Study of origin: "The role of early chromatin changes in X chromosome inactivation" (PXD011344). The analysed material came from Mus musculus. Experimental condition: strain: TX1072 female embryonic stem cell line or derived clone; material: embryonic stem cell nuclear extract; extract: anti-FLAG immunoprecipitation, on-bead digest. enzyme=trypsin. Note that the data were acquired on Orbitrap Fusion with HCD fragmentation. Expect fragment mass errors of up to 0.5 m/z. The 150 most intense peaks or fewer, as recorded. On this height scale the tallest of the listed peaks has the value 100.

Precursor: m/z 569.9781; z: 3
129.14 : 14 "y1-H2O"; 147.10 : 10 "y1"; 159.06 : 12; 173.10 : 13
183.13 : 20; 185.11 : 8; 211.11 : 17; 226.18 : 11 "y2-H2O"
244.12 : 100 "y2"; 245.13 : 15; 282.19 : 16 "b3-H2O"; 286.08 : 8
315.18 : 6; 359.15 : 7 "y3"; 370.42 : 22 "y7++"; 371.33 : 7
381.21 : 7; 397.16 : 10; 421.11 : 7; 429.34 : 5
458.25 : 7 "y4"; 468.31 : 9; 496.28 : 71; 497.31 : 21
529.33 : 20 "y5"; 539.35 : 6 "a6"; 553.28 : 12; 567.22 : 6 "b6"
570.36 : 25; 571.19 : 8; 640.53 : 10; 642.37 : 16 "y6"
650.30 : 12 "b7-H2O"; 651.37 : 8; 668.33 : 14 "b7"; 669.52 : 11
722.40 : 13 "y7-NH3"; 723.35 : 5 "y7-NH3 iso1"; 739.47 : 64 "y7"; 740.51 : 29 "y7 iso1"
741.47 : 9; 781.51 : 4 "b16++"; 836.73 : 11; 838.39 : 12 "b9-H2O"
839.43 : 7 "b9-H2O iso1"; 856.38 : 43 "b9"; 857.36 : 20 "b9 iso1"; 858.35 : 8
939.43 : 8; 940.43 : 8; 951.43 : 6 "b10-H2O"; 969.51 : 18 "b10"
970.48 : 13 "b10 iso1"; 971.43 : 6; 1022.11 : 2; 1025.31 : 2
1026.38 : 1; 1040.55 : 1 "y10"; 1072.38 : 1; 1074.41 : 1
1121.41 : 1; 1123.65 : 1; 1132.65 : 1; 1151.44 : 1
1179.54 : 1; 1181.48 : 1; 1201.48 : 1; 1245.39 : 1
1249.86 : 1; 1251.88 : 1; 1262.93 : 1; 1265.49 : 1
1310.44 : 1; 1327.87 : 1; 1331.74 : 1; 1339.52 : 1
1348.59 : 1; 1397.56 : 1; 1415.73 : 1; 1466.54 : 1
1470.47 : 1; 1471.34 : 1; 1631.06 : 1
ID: APMGPLTMGLPLAVDPK, secure, 99%
Mods: none
Molecular formula: C77H130N18O21S2
Monoisotopic mass: 1706.9099 Da
Error: +1.5 ppm
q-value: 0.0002
From protein: Nuclear receptor corepressor 2 (Ncor2, Q9WU42)
Protein's organism: Mus musculus
Observed mass: 1706.912 Da